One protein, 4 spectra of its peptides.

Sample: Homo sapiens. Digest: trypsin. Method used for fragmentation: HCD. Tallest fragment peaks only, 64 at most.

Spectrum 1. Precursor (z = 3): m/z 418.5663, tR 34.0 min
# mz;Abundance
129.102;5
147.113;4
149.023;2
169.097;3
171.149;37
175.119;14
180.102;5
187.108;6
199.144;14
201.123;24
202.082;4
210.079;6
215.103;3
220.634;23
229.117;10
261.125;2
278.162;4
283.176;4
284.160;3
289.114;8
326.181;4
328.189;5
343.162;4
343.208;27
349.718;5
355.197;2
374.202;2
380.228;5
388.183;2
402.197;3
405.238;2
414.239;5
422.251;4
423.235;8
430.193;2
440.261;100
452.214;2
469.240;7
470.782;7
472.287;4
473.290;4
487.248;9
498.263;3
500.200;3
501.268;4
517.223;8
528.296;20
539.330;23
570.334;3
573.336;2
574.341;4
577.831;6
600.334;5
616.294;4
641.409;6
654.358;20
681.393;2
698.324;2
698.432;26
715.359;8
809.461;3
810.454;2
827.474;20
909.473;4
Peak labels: {"y1": 175.12, "y3": 343.21, "y4": 440.26, "y4++": 220.63, "y5": 539.33, "y6": 654.36, "b2": 199.14, "b5": 487.25, "b6": 600.33, "b7": 715.36, "y3-NH3": 326.18, "y4-H2O": 422.25, "y4-NH3": 423.24, "b4-H2O": 355.20, "b5-H2O": 469.24, "a2": 171.15, "PA internal": 169.10, "VS internal": 187.11, "ID-CO internal": 201.12, "SN internal": 202.08, "DV internal": 215.10, "ID internal": 229.12, "SSN internal": 289.11, "IDV internal": 328.19, "NID internal": 343.16, "VSSN internal": 388.18, "SSNI internal": 402.20, "SNID internal": 430.19}
Likeliest peptide: VVSSNIDVPPAR
Conf.: 99%

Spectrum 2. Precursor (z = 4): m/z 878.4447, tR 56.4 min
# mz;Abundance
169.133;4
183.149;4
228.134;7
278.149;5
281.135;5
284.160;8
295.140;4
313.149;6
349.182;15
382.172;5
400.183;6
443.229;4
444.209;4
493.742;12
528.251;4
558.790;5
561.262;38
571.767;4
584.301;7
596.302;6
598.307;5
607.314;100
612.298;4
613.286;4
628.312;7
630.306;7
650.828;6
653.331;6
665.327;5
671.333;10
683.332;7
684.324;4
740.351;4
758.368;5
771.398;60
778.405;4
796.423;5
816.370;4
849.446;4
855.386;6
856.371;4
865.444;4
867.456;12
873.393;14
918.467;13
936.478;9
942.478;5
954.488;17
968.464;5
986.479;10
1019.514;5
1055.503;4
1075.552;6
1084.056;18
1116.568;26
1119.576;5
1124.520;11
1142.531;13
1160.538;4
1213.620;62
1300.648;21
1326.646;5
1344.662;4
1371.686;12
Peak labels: {"y3": 349.18, "y5": 561.26, "y5++": 281.14, "y7": 771.40, "y8": 918.47, "y9": 1019.51, "y10": 1116.57, "y10++": 558.79, "y11": 1213.62, "y11++": 607.31, "y12": 1300.65, "y12++": 650.83, "y13": 1371.69, "y18++": 942.48, "y21++": 1084.06, "y22++": 1119.58, "b2": 228.13, "b4": 444.21, "b6": 630.31, "b8": 816.37, "b9": 873.39, "b10": 986.48, "b12": 1160.54, "b14": 1344.66, "y11-H2O++": 598.31, "b6-H2O": 612.30, "b6-NH3": 613.29, "b7-H2O": 683.33, "b7-NH3": 684.32, "b9-H2O": 855.39, "b9-NH3": 856.37, "b10-H2O": 968.46, "b11-H2O": 1055.50, "b12-H2O": 1142.53, "b14-H2O": 1326.65, "PVS internal": 284.16, "PSQ-H2O internal": 295.14, "PSQ internal": 313.15, "SPSQ internal": 400.18, "PPTF internal": 443.23, "PSQSLA internal": 584.30, "PVSPSQ internal": 596.30}
Likeliest peptide: LNTDSVADGLSSLAPVSPSQSLASPPTFPIPDSSR
Conf.: 99%

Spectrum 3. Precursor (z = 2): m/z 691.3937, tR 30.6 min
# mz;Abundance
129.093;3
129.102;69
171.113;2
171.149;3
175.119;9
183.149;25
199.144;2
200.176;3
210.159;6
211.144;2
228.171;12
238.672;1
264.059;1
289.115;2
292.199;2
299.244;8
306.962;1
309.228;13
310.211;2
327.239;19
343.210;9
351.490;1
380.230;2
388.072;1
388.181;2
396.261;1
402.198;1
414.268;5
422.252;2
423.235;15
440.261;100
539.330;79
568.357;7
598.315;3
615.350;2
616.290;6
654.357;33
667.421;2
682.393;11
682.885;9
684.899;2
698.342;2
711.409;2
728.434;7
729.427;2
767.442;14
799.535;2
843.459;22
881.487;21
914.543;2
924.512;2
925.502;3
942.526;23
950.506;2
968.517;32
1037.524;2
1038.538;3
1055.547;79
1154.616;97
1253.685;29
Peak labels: {"y1": 175.12, "y3": 343.21, "y4": 440.26, "y5": 539.33, "y6": 654.36, "y7": 767.44, "y8": 881.49, "y9": 968.52, "y10": 1055.55, "y11": 1154.62, "y12": 1253.69, "b2": 228.17, "b3": 327.24, "b4": 414.27, "b6": 615.35, "b7": 728.43, "b8": 843.46, "b9": 942.53, "y4-H2O": 422.25, "y4-NH3": 423.24, "y9-H2O": 950.51, "b2-H2O": 210.16, "b2-NH3": 211.14, "b3-H2O": 309.23, "b3-NH3": 310.21, "b4-H2O": 396.26, "b6-NH3": 598.32, "b7-NH3": 711.41, "b9-H2O": 924.51, "b9-NH3": 925.50, "a2": 200.18, "a3": 299.24, "prec-H2O++": 682.39, "prec-NH3++": 682.89, "VV-CO internal": 171.15, "VV internal": 199.14, "SSN internal": 289.12, "VSSN internal": 388.18, "SSNI internal": 402.20}
Likeliest peptide: KVVSSNIDVPPAR
Conf.: 99%

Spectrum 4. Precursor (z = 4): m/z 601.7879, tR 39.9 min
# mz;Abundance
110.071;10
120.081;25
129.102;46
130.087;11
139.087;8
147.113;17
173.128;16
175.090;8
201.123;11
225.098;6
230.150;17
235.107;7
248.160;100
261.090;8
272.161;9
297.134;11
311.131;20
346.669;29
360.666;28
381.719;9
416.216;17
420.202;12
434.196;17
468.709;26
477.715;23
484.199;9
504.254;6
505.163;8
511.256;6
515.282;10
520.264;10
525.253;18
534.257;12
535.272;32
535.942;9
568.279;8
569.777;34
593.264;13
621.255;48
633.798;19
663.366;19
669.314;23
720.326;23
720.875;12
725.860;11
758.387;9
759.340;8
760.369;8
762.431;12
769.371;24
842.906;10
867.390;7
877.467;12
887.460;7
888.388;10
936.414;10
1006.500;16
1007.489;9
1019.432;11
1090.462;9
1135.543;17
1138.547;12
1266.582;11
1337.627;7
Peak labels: {"y1": 147.11, "y2": 248.16, "y5": 535.27, "y6": 663.37, "y7": 762.43, "y7++": 381.72, "y8": 877.47, "y9": 1006.50, "y10": 1135.54, "y10++": 568.28, "y11": 1266.58, "y11++": 633.80, "y12": 1337.63, "y12++": 669.31, "y13++": 725.86, "y14++": 769.37, "y15++": 842.91, "b4": 484.20, "b5": 621.26, "b5++": 311.13, "b6": 720.33, "b6++": 360.67, "b7": 867.39, "b7++": 434.20, "b8++": 477.72, "b9++": 534.26, "b10": 1138.55, "b10++": 569.78, "y1-H2O": 129.10, "y1-NH3": 130.09, "y2-H2O": 230.15, "y4-H2O": 416.22, "y14-H2O++": 760.37, "b8-H2O": 936.41, "b8-H2O++": 468.71, "b9-H2O++": 525.25, "a5": 593.26, "SL-CO internal": 173.13, "SL internal": 201.12, "SH internal": 225.10, "FS internal": 235.11, "ME internal": 261.09, "SLA internal": 272.16, "MEED internal": 505.16, "immonium H": 110.07, "immonium F": 120.08}
Likeliest peptide: MSHQHVFSLAMEEDVKTADTK
Conf.: 99%

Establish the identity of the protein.
Zinc finger protein 704 (ZNF704, Q6ZNC4).

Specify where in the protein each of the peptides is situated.
MSHQHVFSLAMEEDVKTADTK (18-38), KVVSSNIDVPPAR (62-74), VVSSNIDVPPAR (63-74), LNTDSVADGLSSLAPVSPSQSLASPPTFPIPDSSR (241-275).

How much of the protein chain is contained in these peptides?
That is 69 of 412 residues, so 17%.